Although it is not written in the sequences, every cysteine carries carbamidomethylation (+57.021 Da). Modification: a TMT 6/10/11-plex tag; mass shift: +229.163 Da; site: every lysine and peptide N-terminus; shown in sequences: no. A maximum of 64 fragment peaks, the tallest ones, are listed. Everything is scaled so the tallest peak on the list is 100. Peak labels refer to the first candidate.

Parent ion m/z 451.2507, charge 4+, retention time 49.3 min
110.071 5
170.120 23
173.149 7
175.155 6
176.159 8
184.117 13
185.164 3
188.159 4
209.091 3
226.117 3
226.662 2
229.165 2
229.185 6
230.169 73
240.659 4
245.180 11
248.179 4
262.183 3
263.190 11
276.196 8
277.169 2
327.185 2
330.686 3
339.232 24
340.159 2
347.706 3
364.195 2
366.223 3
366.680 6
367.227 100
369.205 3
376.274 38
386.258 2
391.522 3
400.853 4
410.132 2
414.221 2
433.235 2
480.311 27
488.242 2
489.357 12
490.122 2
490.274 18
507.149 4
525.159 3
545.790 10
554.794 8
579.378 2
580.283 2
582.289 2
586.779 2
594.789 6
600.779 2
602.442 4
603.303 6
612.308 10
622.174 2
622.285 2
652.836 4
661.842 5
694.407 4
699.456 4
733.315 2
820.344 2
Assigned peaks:
376.274  y1 +K
489.357  y2 +I
245.180  y2^2+
602.442  y3 +L
554.794  y7^2+
612.308  y8^2+ +D
661.842  y9^2+ +V
367.227  b1 +H
184.117  b1^2+
480.311  b2 +L
240.659  b2^2+
579.378  b3 +V
694.407  b4 +D
347.706  b4^2+
600.779  b8^2+
699.456  y4-NH3
545.790  y7-H2O^2+
603.303  y8-H2O^2+
652.836  y9-H2O^2+
339.232  a1
226.117  internal-PQ
340.159  internal-PQN
507.149  internal-E(+37.95)PQN
110.071  imm H
230.169  cleaved tag
Possible sequences:
* HLVDEPQNLIK + a calcium ion in place of two protons (+37.947 Da) (site open) | 90%
Protein match: Albumin (ALB, P02769); Position in protein: 402-412; Measured neutral mass: 1800.974 Da

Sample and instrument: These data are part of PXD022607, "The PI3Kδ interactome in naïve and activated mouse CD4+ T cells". The sample was obtained from Mus musculus. The sample: material: CD4+ T cell blasts; extract: streptavidin affinity purification; mixed: p110δ-AviTag vs control pull-down, unstimulated vs TCR-stimulated. Digested with trypsin. Precursors were fragmented using HCD; instrument: Q Exactive Plus.